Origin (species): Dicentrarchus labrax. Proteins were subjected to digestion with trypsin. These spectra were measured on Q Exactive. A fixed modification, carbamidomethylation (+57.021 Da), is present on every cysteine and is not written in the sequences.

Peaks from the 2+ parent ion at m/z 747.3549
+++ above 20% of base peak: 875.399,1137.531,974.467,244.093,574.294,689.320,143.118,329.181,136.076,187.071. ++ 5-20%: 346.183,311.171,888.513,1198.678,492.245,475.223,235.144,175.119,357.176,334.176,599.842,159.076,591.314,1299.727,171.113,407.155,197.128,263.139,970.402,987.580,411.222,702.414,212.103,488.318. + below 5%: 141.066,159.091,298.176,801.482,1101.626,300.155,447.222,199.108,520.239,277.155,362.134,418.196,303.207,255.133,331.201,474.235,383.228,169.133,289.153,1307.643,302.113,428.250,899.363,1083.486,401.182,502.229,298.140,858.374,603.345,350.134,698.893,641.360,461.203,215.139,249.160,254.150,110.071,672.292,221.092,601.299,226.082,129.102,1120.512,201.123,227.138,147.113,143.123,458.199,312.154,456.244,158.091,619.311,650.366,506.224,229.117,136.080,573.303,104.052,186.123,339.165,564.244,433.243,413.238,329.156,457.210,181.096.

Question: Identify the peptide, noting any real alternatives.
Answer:
1. GEGIYVWDVEGNR, probability 0.99

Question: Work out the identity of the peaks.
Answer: y7 875.40, y9 1137.53, y8 974.47, b3 244.09, y5 574.29, y6 689.32, int GI-CO 143.12, a4 329.18, immonium Y 136.08, b2 187.07, y3 346.18, a5 492.25, y4 475.22, int YV-CO 235.14, y1 175.12, b4 357.18, int GIY 334.18, a2 159.08, a6 591.31, int GI 171.11, int YV 263.14, immonium W 159.09, int EGI 300.16, b5 520.24, int IY 277.16, y11 1307.64, int WD 302.11, int VWD 401.18, b5-H2O 502.23, y7-NH3 858.37, int IY-CO 249.16, y6-NH3 672.29, b6-H2O 601.30, b3-H2O 226.08, y9-NH3 1120.51, int VE-CO 201.12, y4-NH3 458.20, y1-NH3 158.09, b6 619.31, int VE 229.12, b4-H2O 339.17, int YVWD 564.24, int GIYV 433.24, y3-NH3 329.16, y4-H2O 457.21

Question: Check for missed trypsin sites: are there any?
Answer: No missed cleavages.

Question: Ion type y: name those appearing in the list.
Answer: y1, y3, y4, y5, y6, y7, y8, y9 and y11.

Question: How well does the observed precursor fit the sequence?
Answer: m/z calculated: 747.3546. Resulting error: +0.4 ppm.